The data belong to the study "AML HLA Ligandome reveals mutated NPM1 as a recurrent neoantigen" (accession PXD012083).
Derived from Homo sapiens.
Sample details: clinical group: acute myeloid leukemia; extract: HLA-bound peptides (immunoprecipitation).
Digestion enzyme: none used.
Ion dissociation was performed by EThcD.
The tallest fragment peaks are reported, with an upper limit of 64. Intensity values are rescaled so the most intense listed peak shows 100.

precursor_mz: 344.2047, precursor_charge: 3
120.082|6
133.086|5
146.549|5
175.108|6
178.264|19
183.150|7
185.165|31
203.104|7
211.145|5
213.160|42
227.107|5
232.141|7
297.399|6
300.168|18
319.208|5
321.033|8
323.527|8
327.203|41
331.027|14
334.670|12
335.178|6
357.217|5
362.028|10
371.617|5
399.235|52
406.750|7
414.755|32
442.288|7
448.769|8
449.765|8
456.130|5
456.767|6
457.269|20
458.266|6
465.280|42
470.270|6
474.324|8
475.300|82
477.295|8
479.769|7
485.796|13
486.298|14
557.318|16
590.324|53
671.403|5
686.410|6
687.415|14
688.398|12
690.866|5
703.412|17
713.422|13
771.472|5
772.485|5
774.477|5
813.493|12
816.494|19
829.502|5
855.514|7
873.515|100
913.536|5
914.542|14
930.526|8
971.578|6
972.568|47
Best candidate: TTVRDLIGR (confidence 0.99)
Chemical formula: C43H79N15O14
Theoretical neutral mass: 1029.5931 Da
Protein match: GATOR1 complex protein NPRL2 (NPRL2, Q8WTW4)
Protein positions: 292-300
Taxon: Homo sapiens
Observed mass: 1029.592 Da
Order not shown by the fragments: none
Interpreted peaks: 873.515 (c8), 475.300 (c4), 590.324 (c5), 465.280 (y8 2+), 414.755 (y7 2+), 457.269 (z8 2+), 816.494 (c7), 703.412 (c6), 557.318 (z5), 914.542 (z8+H), 713.422 (z6), 813.493 (z7+H), 406.750 (z7 2+), 203.104 (b2), 442.288 (z4), 232.141 (y2), 458.266 (b4), 175.108 (a2), 335.178 (b6-NH3 2+), 456.767 (y8-NH3 2+), 357.217 (z6 2+), 913.536 (z8)